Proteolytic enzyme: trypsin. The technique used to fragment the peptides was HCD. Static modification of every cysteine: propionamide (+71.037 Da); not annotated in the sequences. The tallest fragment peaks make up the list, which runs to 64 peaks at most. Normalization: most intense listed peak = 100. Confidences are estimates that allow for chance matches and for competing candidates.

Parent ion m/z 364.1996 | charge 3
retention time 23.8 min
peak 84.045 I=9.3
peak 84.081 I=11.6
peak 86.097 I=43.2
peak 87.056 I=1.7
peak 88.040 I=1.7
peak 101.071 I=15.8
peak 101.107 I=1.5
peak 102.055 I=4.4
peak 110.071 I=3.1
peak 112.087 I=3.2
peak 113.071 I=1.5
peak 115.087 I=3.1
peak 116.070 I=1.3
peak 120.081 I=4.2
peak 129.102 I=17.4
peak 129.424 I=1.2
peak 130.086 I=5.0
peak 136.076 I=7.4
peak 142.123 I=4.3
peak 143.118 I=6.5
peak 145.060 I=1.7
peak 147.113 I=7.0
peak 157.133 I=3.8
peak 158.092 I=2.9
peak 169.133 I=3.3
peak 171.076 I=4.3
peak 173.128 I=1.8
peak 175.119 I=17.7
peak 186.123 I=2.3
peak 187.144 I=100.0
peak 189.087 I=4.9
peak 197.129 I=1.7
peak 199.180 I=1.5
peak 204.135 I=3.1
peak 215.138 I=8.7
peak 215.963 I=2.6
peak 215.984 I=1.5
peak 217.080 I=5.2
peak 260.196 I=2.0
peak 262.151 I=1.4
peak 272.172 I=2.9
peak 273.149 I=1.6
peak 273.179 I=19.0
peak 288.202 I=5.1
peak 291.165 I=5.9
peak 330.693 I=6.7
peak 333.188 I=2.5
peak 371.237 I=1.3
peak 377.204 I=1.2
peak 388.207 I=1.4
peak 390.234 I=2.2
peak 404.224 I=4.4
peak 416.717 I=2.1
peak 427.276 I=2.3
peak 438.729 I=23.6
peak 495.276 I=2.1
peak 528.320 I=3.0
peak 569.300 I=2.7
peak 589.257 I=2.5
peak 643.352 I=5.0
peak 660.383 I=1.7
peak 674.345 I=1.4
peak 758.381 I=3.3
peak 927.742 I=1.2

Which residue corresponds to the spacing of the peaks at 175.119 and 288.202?
It works out to 113.083, which fits leucine or isoleucine (L/I) (residue mass 113.084).

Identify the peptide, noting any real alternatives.
TITDDTRIR (0.99)

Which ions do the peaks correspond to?
y1 175.119
y2 288.202
y4++ 273.179
y5 660.383
y5++ 330.693
y6++ 388.207
y7++ 438.729
y8++ 495.276
b2 215.138
y1-NH3 158.092
y3-NH3 427.276
y4-NH3 528.320
y5-NH3 643.352
y6-NH3 758.381
b2-H2O 197.129
a2 187.144
internal TD-CO 189.087
internal TD 217.080
internal TRI 371.237
immonium L/I 86.097
immonium D 88.040
immonium R-NH3 112.087

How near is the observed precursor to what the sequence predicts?
Error in ppm: -0.8 (calculated m/z 364.1999).

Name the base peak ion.
m/z 187.144 is identified as a2, representing the first 2 residues (TI), charge 1+, minus CO.